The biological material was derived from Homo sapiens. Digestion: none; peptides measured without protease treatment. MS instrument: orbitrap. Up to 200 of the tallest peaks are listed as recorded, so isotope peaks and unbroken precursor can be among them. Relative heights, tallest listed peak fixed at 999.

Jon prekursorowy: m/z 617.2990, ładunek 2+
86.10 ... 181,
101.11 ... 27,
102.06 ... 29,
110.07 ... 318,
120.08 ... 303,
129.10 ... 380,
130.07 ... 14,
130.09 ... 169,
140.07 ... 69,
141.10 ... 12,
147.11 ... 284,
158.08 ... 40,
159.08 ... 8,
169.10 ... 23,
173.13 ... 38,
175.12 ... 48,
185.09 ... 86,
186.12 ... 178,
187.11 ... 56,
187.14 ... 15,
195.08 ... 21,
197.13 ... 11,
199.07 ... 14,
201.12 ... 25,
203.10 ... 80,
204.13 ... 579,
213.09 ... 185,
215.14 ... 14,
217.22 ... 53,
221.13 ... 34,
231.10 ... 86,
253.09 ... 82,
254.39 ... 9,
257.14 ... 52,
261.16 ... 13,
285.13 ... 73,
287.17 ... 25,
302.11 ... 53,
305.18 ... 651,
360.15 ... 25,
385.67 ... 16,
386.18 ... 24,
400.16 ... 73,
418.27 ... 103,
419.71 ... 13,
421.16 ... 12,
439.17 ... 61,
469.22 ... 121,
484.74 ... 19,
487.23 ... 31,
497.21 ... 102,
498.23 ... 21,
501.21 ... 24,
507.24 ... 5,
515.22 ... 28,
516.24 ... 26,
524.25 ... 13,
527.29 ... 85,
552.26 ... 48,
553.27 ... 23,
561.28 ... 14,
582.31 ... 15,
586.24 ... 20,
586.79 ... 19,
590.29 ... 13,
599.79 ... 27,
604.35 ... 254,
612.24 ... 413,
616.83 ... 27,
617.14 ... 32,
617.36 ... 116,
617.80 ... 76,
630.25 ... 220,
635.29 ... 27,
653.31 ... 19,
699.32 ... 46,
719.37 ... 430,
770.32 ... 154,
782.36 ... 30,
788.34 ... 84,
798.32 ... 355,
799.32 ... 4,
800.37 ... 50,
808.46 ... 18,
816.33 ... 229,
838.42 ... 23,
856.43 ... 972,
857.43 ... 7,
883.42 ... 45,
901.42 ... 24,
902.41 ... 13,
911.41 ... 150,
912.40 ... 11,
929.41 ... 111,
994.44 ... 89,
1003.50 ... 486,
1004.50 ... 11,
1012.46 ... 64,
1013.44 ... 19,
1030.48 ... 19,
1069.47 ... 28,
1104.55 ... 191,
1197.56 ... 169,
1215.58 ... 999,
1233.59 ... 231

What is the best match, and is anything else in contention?
ETFHDWITGK
Confidence in the match: 99%

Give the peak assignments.
86.10: Imm-L/I
101.11: Imm-K
102.06: a1+
110.07: Imm-H
120.08: Imm-F
129.10: y1-H2O+
130.09: y1-NH3+
147.11: y1+
159.08: internal TG
186.12: y2-H2O+
187.11: y2-NH3+
187.14: internal IT-CO
197.13: internal IT-H2O
203.10: a2+
204.13: y2+
213.09: b2-H2O+
215.14: internal IT
231.10: b2+
253.09: internal HD
257.14: internal FH-CO
285.13: internal FH
287.17: y3-H2O+
302.11: internal DW
305.18: y3+
360.15: b3-H2O+
400.16: internal FHD
418.27: y4+
419.71: y7-H2O++
439.17: internal HDW
487.23: a4+
497.21: b4-H2O+
501.21: internal TFHD
515.22: b4+
552.26: internal HDWI
586.24: internal FHDW
604.35: y5+
612.24: b5-H2O+
630.25: b5+
719.37: y6+
788.34: a6+
798.32: b6-H2O+
799.32: b6-H2O+ isotope
816.33: b6+
838.42: y7-H2O+
856.43: y7+
857.43: y7+ isotope
901.42: a7+
911.41: b7-H2O+
912.40: b7-H2O+ isotope
929.41: b7+
1003.50: y8+
1004.50: y8+ isotope
1012.46: b8-H2O+
1069.47: b9-H2O+
1104.55: y9+
1233.59: precursor+

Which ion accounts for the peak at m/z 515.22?
The ion b4+ accounts for m/z 515.22: the first 4 residues (ETFH), charge 1+.

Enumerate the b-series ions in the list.
b2, b4, b5, b6 and b7.

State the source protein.
Dihydropteridine reductase (QDPR, P09417), residues 210 to 219.